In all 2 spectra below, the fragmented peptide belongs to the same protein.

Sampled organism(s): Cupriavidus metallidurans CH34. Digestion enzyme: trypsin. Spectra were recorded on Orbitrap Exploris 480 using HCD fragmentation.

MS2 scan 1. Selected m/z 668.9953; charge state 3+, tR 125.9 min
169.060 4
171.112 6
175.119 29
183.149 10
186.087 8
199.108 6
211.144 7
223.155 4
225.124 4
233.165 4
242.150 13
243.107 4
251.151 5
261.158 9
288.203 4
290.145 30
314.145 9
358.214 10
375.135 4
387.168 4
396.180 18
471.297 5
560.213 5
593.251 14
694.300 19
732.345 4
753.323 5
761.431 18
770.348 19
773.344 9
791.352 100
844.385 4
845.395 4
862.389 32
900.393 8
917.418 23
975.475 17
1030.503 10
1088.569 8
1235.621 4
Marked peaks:
791.352: y7
862.389: y8
290.145: y2
175.119: y1
917.418: b8
770.348: b7
694.300: y6
396.180: y7^2
975.475: y9
593.251: y5
1030.503: b9
358.214: internal PIF
183.149: internal PI-28
314.145: b3
773.344: y7-18
261.158: internal IF
900.393: b8-17
186.087: b2
211.144: internal PI
171.112: internal PT-28
199.108: internal PT
560.213: b5
471.297: internal PIFL
753.323: b7-17
169.060: b2-17
1235.621: y11
844.385: y8-18
243.107: internal NQ
375.135: internal QMD
233.165: internal IF-28
Best candidate: ANQMDPIFLLAPTSTDDR
Conf.: firm, 99%

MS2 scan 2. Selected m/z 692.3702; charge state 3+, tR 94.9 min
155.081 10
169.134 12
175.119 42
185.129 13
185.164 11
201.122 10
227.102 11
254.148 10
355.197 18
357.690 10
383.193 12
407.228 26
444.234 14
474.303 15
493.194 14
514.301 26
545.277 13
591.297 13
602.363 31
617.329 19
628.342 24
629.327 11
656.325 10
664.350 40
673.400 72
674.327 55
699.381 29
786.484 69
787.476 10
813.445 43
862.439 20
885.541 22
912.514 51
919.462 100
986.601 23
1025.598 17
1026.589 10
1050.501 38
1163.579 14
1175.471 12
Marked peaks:
919.462: y8
912.514: b9
813.445: b8
175.119: y1
1050.501: y9
699.381: y6
514.301: y4
407.228: b8^2
628.342: y5
862.439: y7
617.329: b6
1025.598: b10
1163.579: y10
357.690: b7^2
Best candidate: KTNATTPVVLMGYANPIER
Conf.: firm, 99%
Another precursor seems to contribute: TSDNAGDGTTTATVLAQSIVR, 3+, precursor 693.35. Ions: y4 474.303, y5 602.363, y6 673.400, y7 786.484, y9 986.601

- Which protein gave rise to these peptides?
  Tryptophan synthase alpha chain (trpA, Q1LKI4).

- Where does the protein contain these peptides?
  KTNATTPVVLMGYANPIER (90-108), ANQMDPIFLLAPTSTDDR (145-162).

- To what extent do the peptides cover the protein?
  37 of 265 amino acid residues (14%).